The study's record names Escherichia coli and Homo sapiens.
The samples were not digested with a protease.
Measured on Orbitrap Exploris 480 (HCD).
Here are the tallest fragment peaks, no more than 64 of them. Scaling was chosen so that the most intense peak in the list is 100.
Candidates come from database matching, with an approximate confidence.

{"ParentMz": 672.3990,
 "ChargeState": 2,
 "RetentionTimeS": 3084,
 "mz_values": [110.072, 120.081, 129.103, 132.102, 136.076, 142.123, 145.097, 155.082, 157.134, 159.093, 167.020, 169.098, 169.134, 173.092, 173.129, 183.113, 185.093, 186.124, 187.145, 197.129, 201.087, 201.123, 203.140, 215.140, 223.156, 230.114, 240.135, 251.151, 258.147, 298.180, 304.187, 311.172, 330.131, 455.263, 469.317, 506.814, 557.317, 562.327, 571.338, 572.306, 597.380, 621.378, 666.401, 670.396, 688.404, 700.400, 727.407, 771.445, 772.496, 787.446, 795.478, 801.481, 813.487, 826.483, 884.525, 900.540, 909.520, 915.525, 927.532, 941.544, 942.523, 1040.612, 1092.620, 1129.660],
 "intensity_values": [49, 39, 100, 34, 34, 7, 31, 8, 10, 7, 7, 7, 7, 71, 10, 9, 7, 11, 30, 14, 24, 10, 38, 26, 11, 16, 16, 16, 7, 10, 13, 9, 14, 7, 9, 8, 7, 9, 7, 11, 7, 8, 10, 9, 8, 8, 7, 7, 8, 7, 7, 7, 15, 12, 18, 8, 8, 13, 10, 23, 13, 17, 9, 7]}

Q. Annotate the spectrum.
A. y1 = 132.102, a2 = 187.145, b2-H2O = 197.129, y2 = 203.140, b2 = 215.140, internal-GVT-H2O = 240.135, internal-GVT = 258.147, b3-H2O = 298.180, y3 = 304.187, b11-H2O 2+ = 562.327, b11 2+ = 571.338, b5 = 572.306, b6 = 700.400, y8 = 772.496, b7-H2O = 795.478, b7 = 813.487, b8 = 884.525, b9 = 941.544, b10 = 1040.612, y11 = 1129.660

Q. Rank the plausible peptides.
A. LTTQQKLAGVTAL
Estimated confidence: confident, 99%